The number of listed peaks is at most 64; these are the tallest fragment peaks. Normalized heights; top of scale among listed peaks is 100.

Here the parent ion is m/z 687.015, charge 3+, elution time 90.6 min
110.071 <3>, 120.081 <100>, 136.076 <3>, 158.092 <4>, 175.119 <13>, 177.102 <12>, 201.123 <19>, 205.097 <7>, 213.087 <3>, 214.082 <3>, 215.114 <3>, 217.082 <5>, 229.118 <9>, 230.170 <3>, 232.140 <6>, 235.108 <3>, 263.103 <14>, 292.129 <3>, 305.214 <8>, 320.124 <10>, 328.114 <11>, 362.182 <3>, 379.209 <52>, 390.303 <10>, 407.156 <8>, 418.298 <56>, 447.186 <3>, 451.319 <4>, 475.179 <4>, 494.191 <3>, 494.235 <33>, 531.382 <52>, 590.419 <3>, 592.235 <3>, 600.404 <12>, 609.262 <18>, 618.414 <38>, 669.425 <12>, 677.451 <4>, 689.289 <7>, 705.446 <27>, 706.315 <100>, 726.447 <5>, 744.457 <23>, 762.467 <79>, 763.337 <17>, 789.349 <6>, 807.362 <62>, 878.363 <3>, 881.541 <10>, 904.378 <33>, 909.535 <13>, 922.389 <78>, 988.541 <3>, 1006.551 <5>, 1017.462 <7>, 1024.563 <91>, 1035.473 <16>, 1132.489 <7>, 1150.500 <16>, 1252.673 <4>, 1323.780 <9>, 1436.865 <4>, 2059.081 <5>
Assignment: (+304.21)-LLSSGFDIDTPDDFGR, firm
Elemental formula: C85[13C]7H140N20[15N]2O31
Matched intensity: 93%
Protein: Ankyrin repeat domain 28 (Ankrd28, A0A8I6APS9)
Protein's organism: Rattus norvegicus
Fragment annotation: 120.081 = imm. F, 706.315 = y6+, 1024.563 = b7+, 762.467 = b5+, 922.389 = y8+, 807.362 = y7+, 418.298 = b1+, 531.382 = b2+, 379.209 = y3+, 618.414 = b3+, 904.378 = y8-H2O+, 494.235 = y4+, 705.446 = b4+, 744.457 = b5-H2O+, 201.123 = int LS, 609.262 = y5+, 1035.473 = y9+, 1150.500 = y10+, 263.103 = int FD, 175.119 = y1+, 909.535 = b6+, 600.404 = b3-H2O+, 177.102 = int GF-CO, 328.114 = int PDD, 390.303 = a1+, 320.124 = int GFD, 881.541 = a6+, 229.118 = int DI, 305.214 = tag ion, 407.156 = int SGFD, 1017.462 = y9-H2O+, 689.289 = y6-NH3+, 205.097 = int GF, 1132.489 = y10-H2O+, 232.140 = y2+, 789.349 = y7-H2O+, 217.082 = int DT, 1006.551 = b7-H2O+, 677.451 = a4+, 158.092 = y1-NH3+, 1252.673 = b9+, 475.179 = int PDDF, 215.114 = y2-NH3+, 590.419 = a3+, 213.087 = int PD, 592.235 = y5-NH3+, 362.182 = y3-NH3+, 292.129 = int SGF, 235.108 = int FD-CO

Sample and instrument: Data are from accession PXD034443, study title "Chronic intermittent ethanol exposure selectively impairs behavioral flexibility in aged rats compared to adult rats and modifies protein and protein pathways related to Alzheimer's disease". The material is from Rattus norvegicus. Sample details: material: hippocampus; time: aged (70 weeks old at start); tmt mix: ethanol gavage and water gavage rats; fraction: 24. Proteins were cut into peptides with trypsin. Acquisition instrument: Q Exactive HF.